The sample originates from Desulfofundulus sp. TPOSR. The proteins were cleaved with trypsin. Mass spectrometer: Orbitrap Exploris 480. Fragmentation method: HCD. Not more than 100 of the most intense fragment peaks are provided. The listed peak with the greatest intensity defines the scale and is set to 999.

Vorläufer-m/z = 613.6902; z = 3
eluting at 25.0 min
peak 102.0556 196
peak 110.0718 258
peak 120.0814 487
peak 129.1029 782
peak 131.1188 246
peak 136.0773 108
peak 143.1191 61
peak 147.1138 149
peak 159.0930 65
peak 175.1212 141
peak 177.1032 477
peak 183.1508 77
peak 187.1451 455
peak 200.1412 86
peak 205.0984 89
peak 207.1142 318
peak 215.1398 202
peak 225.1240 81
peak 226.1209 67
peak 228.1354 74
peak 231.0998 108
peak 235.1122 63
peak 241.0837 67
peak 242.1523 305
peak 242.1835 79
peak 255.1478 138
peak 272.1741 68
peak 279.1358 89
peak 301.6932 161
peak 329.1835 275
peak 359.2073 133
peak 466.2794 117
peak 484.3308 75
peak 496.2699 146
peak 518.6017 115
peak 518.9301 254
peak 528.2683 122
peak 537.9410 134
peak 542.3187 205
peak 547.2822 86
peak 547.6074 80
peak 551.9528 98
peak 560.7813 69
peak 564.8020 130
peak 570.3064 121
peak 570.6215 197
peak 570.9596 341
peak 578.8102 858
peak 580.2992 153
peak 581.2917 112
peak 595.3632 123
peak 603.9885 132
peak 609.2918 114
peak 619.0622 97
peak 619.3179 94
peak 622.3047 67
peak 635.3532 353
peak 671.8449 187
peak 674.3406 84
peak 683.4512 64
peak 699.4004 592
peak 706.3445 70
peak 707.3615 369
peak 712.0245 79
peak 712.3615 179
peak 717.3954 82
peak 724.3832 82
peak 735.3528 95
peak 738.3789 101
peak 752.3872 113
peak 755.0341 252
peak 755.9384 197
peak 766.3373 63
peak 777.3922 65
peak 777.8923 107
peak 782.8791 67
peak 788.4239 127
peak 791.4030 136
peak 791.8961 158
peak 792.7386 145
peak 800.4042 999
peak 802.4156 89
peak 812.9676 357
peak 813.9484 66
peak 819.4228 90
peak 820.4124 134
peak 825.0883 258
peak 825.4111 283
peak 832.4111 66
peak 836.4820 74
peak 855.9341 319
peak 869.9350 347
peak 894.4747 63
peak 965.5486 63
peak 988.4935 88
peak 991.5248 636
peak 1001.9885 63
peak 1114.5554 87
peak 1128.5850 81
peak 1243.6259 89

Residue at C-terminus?
Arginine, written R.

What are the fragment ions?
175.1212 (y1), 301.6932 (y5^2), 717.3954 (y6), 359.2073 (y6^2), 578.8102 (y11^2), 635.3532 (y12^2), 699.4004 (y13^2), 755.9384 (y14^2), 812.9676 (y15^2), 215.1398 (b2), 329.1835 (b3), 683.4512 (b6), 570.3064 (y11-NH3^2), 187.1451 (a2), 226.1209 (int. PAG), 228.1354 (int. AGV)

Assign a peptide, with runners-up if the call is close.
TINIKIPAGVDDGTRLR
Assignment confidence: almost certain

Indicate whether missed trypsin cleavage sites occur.
Missed sites: 2, after K5 and R15.

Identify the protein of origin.
Chaperone protein DnaJ (dnaJ, A0A1M6AB14, Desulfofundulus thermosubterraneus), residues 220 to 236.

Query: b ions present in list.
b2, b3 and b6.

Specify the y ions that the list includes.
y1, y5, y6, y11, y12, y13, y14 and y15.